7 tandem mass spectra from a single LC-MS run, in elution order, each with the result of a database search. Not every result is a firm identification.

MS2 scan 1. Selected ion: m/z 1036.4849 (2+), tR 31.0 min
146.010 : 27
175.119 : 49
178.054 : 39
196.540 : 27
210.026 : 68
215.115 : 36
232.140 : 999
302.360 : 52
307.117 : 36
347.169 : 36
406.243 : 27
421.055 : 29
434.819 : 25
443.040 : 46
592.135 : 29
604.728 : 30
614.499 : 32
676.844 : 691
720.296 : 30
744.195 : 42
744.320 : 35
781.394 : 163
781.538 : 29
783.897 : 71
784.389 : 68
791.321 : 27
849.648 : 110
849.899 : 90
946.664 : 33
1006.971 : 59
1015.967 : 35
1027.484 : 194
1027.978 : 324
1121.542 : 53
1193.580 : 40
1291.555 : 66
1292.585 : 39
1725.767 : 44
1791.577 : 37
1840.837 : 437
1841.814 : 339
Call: SSMAEVDAAMAARPHSIDGR - highly likely
Peak labels:
146.010 : 27 = unknown
175.119 : 49 = y1
178.054 : 39 = unknown
196.540 : 27 = unknown
210.026 : 68 = unknown
215.115 : 36 = y2-NH3
232.140 : 999 = y2
302.360 : 52 = unknown
307.117 : 36 = unknown
347.169 : 36 = y3
406.243 : 27 = unknown
421.055 : 29 = unknown
434.819 : 25 = unknown
443.040 : 46 = unknown
592.135 : 29 = unknown
604.728 : 30 = unknown
614.499 : 32 = unknown
676.844 : 691 = y13++
720.296 : 30 = b7
744.195 : 42 = unknown
744.320 : 35 = unknown
781.394 : 163 = y7
781.538 : 29 = unknown
783.897 : 71 = y15++
784.389 : 68 = unknown
791.321 : 27 = b8
849.648 : 110 = unknown
849.899 : 90 = unknown
946.664 : 33 = unknown
1006.971 : 59 = unknown
1015.967 : 35 = unknown
1027.484 : 194 = precursor-H2O++
1027.978 : 324 = precursor-NH3++
1121.542 : 53 = unknown
1193.580 : 40 = y11-NH3
1291.555 : 66 = b13
1292.585 : 39 = unknown
1725.767 : 44 = unknown
1791.577 : 37 = unknown
1840.837 : 437 = b18
1841.814 : 339 = unknown

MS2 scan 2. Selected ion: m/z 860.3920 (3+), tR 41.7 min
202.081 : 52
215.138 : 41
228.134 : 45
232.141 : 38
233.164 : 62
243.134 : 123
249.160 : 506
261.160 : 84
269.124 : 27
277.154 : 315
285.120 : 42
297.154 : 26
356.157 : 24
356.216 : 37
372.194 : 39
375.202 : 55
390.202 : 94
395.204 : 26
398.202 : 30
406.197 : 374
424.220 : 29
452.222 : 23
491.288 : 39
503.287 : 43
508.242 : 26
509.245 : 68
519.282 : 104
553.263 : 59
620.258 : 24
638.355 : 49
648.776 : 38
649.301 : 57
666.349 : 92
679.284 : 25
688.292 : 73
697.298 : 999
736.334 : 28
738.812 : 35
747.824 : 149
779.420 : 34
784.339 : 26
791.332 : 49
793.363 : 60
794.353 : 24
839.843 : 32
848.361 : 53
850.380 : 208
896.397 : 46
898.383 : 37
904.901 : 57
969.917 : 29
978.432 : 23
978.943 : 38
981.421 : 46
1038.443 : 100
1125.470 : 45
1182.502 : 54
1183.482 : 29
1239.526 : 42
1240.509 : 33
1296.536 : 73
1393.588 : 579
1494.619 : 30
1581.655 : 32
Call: YYDSRPGGYGYGYGRSRDYNGR - less likely / VMYTQYEDESFTKHTVNPNM[Oxidation]K picked at isotope +1 - less likely
Peak labels under the best match:
202.081 : 52 = unknown
215.138 : 41 = unknown
228.134 : 45 = unknown
232.141 : 38 = y2
233.164 : 62 = unknown
243.134 : 123 = unknown
249.160 : 506 = unknown
261.160 : 84 = unknown
269.124 : 27 = unknown
277.154 : 315 = unknown
285.120 : 42 = unknown
297.154 : 26 = unknown
356.157 : 24 = unknown
356.216 : 37 = unknown
372.194 : 39 = unknown
375.202 : 55 = unknown
390.202 : 94 = unknown
395.204 : 26 = unknown
398.202 : 30 = unknown
406.197 : 374 = unknown
424.220 : 29 = unknown
452.222 : 23 = unknown
491.288 : 39 = unknown
503.287 : 43 = unknown
508.242 : 26 = unknown
509.245 : 68 = y4
519.282 : 104 = unknown
553.263 : 59 = unknown
620.258 : 24 = unknown
638.355 : 49 = unknown
648.776 : 38 = unknown
649.301 : 57 = unknown
666.349 : 92 = unknown
679.284 : 25 = unknown
688.292 : 73 = unknown
697.298 : 999 = unknown
736.334 : 28 = unknown
738.812 : 35 = unknown
747.824 : 149 = unknown
779.420 : 34 = unknown
784.339 : 26 = unknown
791.332 : 49 = unknown
793.363 : 60 = unknown
794.353 : 24 = unknown
839.843 : 32 = unknown
848.361 : 53 = b15-NH3++
850.380 : 208 = y7-NH3
896.397 : 46 = b8
898.383 : 37 = unknown
904.901 : 57 = unknown
969.917 : 29 = b17-NH3++
978.432 : 23 = b17++
978.943 : 38 = unknown
981.421 : 46 = unknown
1038.443 : 100 = unknown
1125.470 : 45 = unknown
1182.502 : 54 = unknown
1183.482 : 29 = unknown
1239.526 : 42 = unknown
1240.509 : 33 = unknown
1296.536 : 73 = unknown
1393.588 : 579 = unknown
1494.619 : 30 = unknown
1581.655 : 32 = unknown

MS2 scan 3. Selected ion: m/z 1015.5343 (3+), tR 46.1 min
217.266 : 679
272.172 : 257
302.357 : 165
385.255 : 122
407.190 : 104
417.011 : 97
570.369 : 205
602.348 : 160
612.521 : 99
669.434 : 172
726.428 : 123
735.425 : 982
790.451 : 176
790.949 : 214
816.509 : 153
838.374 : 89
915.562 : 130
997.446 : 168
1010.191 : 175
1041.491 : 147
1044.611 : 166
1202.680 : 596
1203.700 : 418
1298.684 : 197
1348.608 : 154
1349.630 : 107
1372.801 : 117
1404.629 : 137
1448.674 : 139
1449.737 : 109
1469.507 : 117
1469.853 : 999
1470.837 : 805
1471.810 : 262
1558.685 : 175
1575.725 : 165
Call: [Carbamyl]-KYGGPPPDSVYSGVQPGIGTEVFVGKIPR - less likely
Peak labels:
217.266 : 679 = unknown
272.172 : 257 = y2
302.357 : 165 = unknown
385.255 : 122 = y3
407.190 : 104 = int(PPPD)
417.011 : 97 = unknown
570.369 : 205 = y5
602.348 : 160 = unknown
612.521 : 99 = unknown
669.434 : 172 = y6
726.428 : 123 = y14-H2O++
735.425 : 982 = y14++
790.451 : 176 = y15-H2O++
790.949 : 214 = y15-NH3++
816.509 : 153 = y7
838.374 : 89 = b8-NH3
915.562 : 130 = y8
997.446 : 168 = unknown
1010.191 : 175 = unknown
1041.491 : 147 = b10
1044.611 : 166 = y9
1202.680 : 596 = y11
1203.700 : 418 = unknown
1298.684 : 197 = y25++
1348.608 : 154 = b13
1349.630 : 107 = unknown
1372.801 : 117 = y13
1404.629 : 137 = unknown
1448.674 : 139 = unknown
1449.737 : 109 = unknown
1469.507 : 117 = unknown
1469.853 : 999 = y14
1470.837 : 805 = unknown
1471.810 : 262 = unknown
1558.685 : 175 = b15-NH3
1575.725 : 165 = b15

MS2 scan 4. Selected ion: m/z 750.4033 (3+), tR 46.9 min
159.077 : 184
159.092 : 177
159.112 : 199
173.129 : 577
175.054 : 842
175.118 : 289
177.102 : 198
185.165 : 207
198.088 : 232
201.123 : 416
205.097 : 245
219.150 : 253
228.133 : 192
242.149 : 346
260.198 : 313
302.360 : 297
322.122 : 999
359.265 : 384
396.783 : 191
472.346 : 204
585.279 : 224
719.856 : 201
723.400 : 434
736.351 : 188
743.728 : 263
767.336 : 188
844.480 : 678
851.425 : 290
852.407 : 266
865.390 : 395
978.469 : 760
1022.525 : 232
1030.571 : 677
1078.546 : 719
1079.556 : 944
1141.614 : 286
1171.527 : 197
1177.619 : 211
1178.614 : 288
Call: VTEDKYEILQSVDDAAIVIK - highly likely
Peak labels:
159.077 : 184 = unknown
159.092 : 177 = unknown
159.112 : 199 = unknown
173.129 : 577 = a2
175.054 : 842 = unknown
175.118 : 289 = unknown
177.102 : 198 = unknown
185.165 : 207 = unknown
198.088 : 232 = unknown
201.123 : 416 = b2
205.097 : 245 = unknown
219.150 : 253 = unknown
228.133 : 192 = unknown
242.149 : 346 = unknown
260.198 : 313 = y2
302.360 : 297 = unknown
322.122 : 999 = unknown
359.265 : 384 = y3
396.783 : 191 = unknown
472.346 : 204 = y4
585.279 : 224 = unknown
719.856 : 201 = unknown
723.400 : 434 = unknown
736.351 : 188 = b6
743.728 : 263 = unknown
767.336 : 188 = unknown
844.480 : 678 = y8
851.425 : 290 = unknown
852.407 : 266 = unknown
865.390 : 395 = b7
978.469 : 760 = b8
1022.525 : 232 = unknown
1030.571 : 677 = y10
1078.546 : 719 = unknown
1079.556 : 944 = unknown
1141.614 : 286 = y11-NH3
1171.527 : 197 = unknown
1177.619 : 211 = unknown
1178.614 : 288 = unknown

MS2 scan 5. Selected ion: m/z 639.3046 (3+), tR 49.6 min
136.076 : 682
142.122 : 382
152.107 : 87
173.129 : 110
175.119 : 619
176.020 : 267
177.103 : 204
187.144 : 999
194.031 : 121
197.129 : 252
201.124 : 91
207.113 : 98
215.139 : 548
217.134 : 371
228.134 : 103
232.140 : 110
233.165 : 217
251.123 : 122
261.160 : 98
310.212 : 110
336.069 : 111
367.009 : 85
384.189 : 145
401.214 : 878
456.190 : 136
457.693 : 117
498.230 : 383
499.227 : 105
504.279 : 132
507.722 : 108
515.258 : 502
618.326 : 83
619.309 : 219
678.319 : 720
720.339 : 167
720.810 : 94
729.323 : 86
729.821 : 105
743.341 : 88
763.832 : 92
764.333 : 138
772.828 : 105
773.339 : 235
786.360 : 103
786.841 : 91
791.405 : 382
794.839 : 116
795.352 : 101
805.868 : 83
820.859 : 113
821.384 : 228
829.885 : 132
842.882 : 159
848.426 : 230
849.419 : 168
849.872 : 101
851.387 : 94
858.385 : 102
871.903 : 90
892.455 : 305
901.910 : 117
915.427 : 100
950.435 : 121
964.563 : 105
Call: ITISSLQDLTLYNPER with an iron(III) ion in place of three protons (+52.911 Da) (unlocalised) - highly likely
Peak labels:
136.076 : 682 = imm(Y)
142.122 : 382 = unknown
152.107 : 87 = unknown
173.129 : 110 = int(IS-CO)
175.119 : 619 = y1
176.020 : 267 = unknown
177.103 : 204 = unknown
187.144 : 999 = a2
194.031 : 121 = unknown
197.129 : 252 = b2-H2O
201.124 : 91 = int(IS)
207.113 : 98 = unknown
215.139 : 548 = b2
217.134 : 371 = unknown
228.134 : 103 = unknown
232.140 : 110 = unknown
233.165 : 217 = unknown
251.123 : 122 = unknown
261.160 : 98 = unknown
310.212 : 110 = b3-H2O
336.069 : 111 = unknown
367.009 : 85 = unknown
384.189 : 145 = y3-NH3
401.214 : 878 = y3
456.190 : 136 = unknown
457.693 : 117 = unknown
498.230 : 383 = y4-NH3
499.227 : 105 = unknown
504.279 : 132 = unknown
507.722 : 108 = unknown
515.258 : 502 = y4
618.326 : 83 = unknown
619.309 : 219 = unknown
678.319 : 720 = y5
720.339 : 167 = unknown
720.810 : 94 = unknown
729.323 : 86 = unknown
729.821 : 105 = unknown
743.341 : 88 = unknown
763.832 : 92 = unknown
764.333 : 138 = unknown
772.828 : 105 = unknown
773.339 : 235 = unknown
786.360 : 103 = unknown
786.841 : 91 = unknown
791.405 : 382 = y6
794.839 : 116 = y13++
795.352 : 101 = unknown
805.868 : 83 = unknown
820.859 : 113 = unknown
821.384 : 228 = unknown
829.885 : 132 = unknown
842.882 : 159 = y14-NH3++
848.426 : 230 = unknown
849.419 : 168 = unknown
849.872 : 101 = unknown
851.387 : 94 = y14++
858.385 : 102 = unknown
871.903 : 90 = unknown
892.455 : 305 = y7
901.910 : 117 = y15++
915.427 : 100 = unknown
950.435 : 121 = unknown
964.563 : 105 = unknown

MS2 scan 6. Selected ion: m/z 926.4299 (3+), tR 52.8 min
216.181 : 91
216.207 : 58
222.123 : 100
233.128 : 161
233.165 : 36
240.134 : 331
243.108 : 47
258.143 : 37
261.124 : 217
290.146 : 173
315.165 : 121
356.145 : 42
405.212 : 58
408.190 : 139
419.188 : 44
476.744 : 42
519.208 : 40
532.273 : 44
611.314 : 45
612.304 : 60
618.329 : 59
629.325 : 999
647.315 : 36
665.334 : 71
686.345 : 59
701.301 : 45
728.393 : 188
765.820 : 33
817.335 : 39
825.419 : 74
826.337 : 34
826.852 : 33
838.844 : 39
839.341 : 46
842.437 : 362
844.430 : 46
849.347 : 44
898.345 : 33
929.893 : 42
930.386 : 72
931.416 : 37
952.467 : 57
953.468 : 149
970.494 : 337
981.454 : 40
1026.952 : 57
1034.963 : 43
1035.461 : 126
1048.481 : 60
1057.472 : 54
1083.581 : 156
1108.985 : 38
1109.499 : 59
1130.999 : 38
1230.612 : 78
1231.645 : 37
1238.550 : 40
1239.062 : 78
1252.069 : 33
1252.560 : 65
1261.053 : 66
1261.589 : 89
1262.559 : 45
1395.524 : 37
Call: EKPYFPIPEEYTFIQNVPLEDR with an iron(III) ion in place of three protons (+52.911 Da) (unlocalised) - highly likely
Peak labels:
216.181 : 91 = unknown
216.207 : 58 = unknown
222.123 : 100 = unknown
233.128 : 161 = int(PY-CO)
233.165 : 36 = unknown
240.134 : 331 = b2-H2O
243.108 : 47 = int(QN)
258.143 : 37 = b2
261.124 : 217 = int(PY)
290.146 : 173 = y2
315.165 : 121 = y5++
356.145 : 42 = unknown
405.212 : 58 = unknown
408.190 : 139 = int(PYF)
419.188 : 44 = y3
476.744 : 42 = y8-H2O++
519.208 : 40 = unknown
532.273 : 44 = y4
611.314 : 45 = y5-H2O
612.304 : 60 = y5-NH3
618.329 : 59 = int(PYFPI)
629.325 : 999 = y5
647.315 : 36 = b5-H2O
665.334 : 71 = b5
686.345 : 59 = unknown
701.301 : 45 = unknown
728.393 : 188 = y6
765.820 : 33 = unknown
817.335 : 39 = unknown
825.419 : 74 = unknown
826.337 : 34 = unknown
826.852 : 33 = unknown
838.844 : 39 = unknown
839.341 : 46 = b13-NH3++
842.437 : 362 = y7
844.430 : 46 = unknown
849.347 : 44 = unknown
898.345 : 33 = unknown
929.893 : 42 = unknown
930.386 : 72 = unknown
931.416 : 37 = unknown
952.467 : 57 = unknown
953.468 : 149 = y8-NH3
970.494 : 337 = y8
981.454 : 40 = unknown
1026.952 : 57 = unknown
1034.963 : 43 = unknown
1035.461 : 126 = unknown
1048.481 : 60 = unknown
1057.472 : 54 = unknown
1083.581 : 156 = y9
1108.985 : 38 = unknown
1109.499 : 59 = unknown
1130.999 : 38 = unknown
1230.612 : 78 = unknown
1231.645 : 37 = unknown
1238.550 : 40 = unknown
1239.062 : 78 = unknown
1252.069 : 33 = unknown
1252.560 : 65 = unknown
1261.053 : 66 = unknown
1261.589 : 89 = unknown
1262.559 : 45 = unknown
1395.524 : 37 = unknown

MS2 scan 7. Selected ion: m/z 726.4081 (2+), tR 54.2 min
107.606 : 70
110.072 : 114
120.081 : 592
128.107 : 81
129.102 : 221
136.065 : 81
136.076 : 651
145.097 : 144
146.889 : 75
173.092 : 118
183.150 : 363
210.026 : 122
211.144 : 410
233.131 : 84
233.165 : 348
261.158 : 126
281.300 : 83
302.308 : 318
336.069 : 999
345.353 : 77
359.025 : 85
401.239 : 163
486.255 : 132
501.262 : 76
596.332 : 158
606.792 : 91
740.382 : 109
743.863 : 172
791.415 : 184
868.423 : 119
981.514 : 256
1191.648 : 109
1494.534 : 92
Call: LFPLIQAMHPTLA - highly likely
Peak labels:
107.606 : 70 = unknown
110.072 : 114 = imm(H)
120.081 : 592 = imm(F)
128.107 : 81 = unknown
129.102 : 221 = unknown
136.065 : 81 = unknown
136.076 : 651 = unknown
145.097 : 144 = unknown
146.889 : 75 = unknown
173.092 : 118 = unknown
183.150 : 363 = unknown
210.026 : 122 = unknown
211.144 : 410 = unknown
233.131 : 84 = unknown
233.165 : 348 = a2
261.158 : 126 = b2
281.300 : 83 = unknown
302.308 : 318 = unknown
336.069 : 999 = unknown
345.353 : 77 = unknown
359.025 : 85 = unknown
401.239 : 163 = y4
486.255 : 132 = unknown
501.262 : 76 = unknown
596.332 : 158 = y11++
606.792 : 91 = unknown
740.382 : 109 = y7
743.863 : 172 = unknown
791.415 : 184 = unknown
868.423 : 119 = y8
981.514 : 256 = y9
1191.648 : 109 = y11
1494.534 : 92 = unknown

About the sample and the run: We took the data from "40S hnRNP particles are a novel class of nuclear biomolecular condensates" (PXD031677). The biological material was derived from Homo sapiens. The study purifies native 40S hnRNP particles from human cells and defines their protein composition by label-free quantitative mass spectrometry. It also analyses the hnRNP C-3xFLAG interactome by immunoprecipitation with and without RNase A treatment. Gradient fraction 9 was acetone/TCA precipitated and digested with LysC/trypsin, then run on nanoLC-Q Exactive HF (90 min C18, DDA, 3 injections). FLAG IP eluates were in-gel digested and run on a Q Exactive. Digestion protease: trypsin.